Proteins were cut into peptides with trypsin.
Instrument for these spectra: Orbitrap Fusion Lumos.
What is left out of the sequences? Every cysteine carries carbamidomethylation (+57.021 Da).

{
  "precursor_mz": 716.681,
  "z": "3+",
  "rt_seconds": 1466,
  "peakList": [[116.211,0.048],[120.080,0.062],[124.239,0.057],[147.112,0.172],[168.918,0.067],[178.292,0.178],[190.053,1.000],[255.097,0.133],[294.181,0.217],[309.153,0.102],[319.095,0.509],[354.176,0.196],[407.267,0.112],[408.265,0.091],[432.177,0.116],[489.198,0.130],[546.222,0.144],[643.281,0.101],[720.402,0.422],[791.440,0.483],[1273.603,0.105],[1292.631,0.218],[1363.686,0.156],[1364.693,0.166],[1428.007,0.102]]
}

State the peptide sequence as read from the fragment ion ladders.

Precursor: m/z 716.681; charge: 3+; neutral mass: 2147.021 Da.

y ladder, read from the C-terminal end, beginning with water plus a proton (19.018):
y1 147.112: +128.094 = K
y2 294.181: +147.069 = F
y3 407.267: +113.086 = L/I
y ion 720.402: +313.135 = a stretch that the mass alone does not identify
y ion 791.440: +71.038 = A
y ion 1292.631: +501.191 = a stretch that the mass alone does not identify
y ion 1363.686: +71.055 = A
Spacing between the final y ion and MH+: 784.34 = a stretch that the mass alone does not identify

b series | from N-terminus | start H+ (1.007):
b1 190.053: +189.046 = M(+15.99) with the terminal +42.01
b2 319.095: +129.042 = E
b3 432.177: +113.082 = L/I
b4 489.198: +57.021 = G
b5 546.222: +57.024 = G
b6 643.281: +97.059 = P

Between the cleavages of b 643.281 and y 1363.686, by the precursor mass: 142.07 = perhaps A + A

Together the steps give (ac)-M(ox)ELGGP<gap 142.07>A<gap 501.191>A<gap 313.135>LFK, with each open stretch written as its mass. Leu and Ile weigh the same, so both are written L.

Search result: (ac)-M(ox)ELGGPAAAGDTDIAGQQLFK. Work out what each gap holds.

Gap 142.07 -> AA (142.074)
Gap 501.191 -> GDTDI (501.207)
Gap 313.135 -> GQQ (313.139)
The peptide's calculated mass is 2147.020 Da.

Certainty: firm
Fragment annotation:
120.080: immonium F
147.112: y1
190.053: b1
255.097: b2-CH4SO
294.181: y2
319.095: b2
407.267: y3
432.177: b3
489.198: b4
546.222: b5
643.281: b6
720.402: y6
791.440: y7
1292.631: y12
1363.686: y13
1364.693: y13 M+1